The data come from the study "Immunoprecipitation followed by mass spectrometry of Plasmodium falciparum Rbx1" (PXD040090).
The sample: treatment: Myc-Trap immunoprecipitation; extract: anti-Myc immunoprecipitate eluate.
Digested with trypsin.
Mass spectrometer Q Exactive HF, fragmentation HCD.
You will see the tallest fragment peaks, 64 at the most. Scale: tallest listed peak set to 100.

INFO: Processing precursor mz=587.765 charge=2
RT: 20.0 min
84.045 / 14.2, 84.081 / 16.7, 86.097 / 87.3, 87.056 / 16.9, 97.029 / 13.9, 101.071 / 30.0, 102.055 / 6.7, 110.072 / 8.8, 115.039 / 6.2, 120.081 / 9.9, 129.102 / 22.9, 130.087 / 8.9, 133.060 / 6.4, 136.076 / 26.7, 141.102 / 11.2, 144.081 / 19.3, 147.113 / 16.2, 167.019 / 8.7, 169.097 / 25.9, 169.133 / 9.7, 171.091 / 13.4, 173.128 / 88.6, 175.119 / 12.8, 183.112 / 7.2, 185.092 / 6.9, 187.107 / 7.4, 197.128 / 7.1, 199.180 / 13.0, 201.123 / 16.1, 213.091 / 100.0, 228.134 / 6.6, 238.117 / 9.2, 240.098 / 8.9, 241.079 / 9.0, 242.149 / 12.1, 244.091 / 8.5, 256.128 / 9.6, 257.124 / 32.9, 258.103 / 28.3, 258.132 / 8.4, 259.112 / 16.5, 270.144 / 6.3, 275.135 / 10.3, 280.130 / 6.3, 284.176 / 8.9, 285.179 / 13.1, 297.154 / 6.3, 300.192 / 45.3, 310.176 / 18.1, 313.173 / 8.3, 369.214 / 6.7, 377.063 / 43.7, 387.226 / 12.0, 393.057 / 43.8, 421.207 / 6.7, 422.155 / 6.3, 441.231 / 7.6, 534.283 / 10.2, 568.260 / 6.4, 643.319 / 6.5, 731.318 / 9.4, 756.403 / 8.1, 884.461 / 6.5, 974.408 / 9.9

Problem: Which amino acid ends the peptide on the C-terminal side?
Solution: The residue is lysine (K).

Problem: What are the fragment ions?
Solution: y1 (147.11), y2 (310.18), y4 (568.26), y5 (731.32), y7 (974.41), b2 (201.12), y1-H2O (129.10), y1-NH3 (130.09), y3-H2O (421.21), b2-H2O (183.11), b3-H2O (297.15), a2 (173.13), int EYE (422.16), imm(E-H2O) (84.05), imm(K-NH3) (84.08), imm(L/I) (86.10), imm(N) (87.06), imm(E) (102.06), imm(Y) (136.08)

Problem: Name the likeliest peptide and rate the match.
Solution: SLNEYEEYK, confident, 99%